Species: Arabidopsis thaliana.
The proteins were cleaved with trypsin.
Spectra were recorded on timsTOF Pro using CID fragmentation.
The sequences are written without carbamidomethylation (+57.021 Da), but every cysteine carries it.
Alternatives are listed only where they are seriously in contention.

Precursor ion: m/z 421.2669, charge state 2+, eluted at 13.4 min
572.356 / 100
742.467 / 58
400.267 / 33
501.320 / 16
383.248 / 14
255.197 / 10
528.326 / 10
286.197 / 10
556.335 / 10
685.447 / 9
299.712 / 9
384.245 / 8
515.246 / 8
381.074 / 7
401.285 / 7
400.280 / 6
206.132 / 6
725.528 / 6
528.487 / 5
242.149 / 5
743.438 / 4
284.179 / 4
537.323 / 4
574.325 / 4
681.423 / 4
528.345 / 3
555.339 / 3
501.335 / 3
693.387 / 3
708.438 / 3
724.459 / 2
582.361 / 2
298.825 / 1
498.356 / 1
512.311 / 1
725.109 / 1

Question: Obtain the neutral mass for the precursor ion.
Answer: 840.519 Da [(m/z − 1.00728) × 2].

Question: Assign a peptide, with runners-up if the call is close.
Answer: {"VGIATPKR": 0.99}

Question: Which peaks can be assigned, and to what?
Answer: y3-17 at 383.248; y3 at 400.267; y4 at 501.320; y5-17 at 555.339; y5 at 572.356; y6 at 685.447; y7-18 at 724.459; y7 at 742.467

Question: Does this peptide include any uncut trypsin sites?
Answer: Yes, 1: after K7.